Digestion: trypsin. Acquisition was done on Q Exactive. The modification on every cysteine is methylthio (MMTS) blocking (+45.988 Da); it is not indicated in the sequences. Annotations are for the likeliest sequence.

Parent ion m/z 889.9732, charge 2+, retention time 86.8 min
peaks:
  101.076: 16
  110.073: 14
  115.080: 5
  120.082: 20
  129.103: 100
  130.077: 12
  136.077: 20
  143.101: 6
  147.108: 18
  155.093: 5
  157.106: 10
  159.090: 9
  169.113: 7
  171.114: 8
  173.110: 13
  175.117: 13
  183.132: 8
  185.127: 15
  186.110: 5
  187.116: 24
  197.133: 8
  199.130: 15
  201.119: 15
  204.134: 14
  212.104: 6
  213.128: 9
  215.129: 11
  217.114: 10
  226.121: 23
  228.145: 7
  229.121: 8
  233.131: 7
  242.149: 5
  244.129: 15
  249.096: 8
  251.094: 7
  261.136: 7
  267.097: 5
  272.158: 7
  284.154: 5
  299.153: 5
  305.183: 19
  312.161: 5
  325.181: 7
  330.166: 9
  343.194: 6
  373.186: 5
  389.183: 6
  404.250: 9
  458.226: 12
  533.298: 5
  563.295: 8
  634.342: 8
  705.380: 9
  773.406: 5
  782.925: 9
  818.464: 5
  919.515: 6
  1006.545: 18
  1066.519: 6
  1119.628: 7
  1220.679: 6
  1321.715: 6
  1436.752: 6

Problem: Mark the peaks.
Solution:
y2 +GK	204.134
y3 +T	305.183
y4 +V	404.250
y5 +E	533.298
y6 +T	634.342
y7 +A	705.380
y8 +L	818.464
y9 +T	919.515
y10 +S	1006.545
y11 +I	1119.628
y12 +T	1220.679
y13 +T	1321.715
y14 +D	1436.752
y15++ +K	782.925
b4	458.226
b7 +TTI	773.406
y1-H2O	129.103
int. TEV	330.166

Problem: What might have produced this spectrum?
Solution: DVKDTTISTLATEVTGK
Estimated probability: 99%
Other candidates: none found

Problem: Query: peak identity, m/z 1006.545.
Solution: The peak at m/z 1006.545 belongs to y10, i.e. the last 10 residues (STLATEVTGK), charge 1+.

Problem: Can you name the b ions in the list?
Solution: b4 and b7.

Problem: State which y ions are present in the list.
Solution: y2, y3, y4, y5, y6, y7, y8, y9, y10, y11, y12, y13, y14 and y15.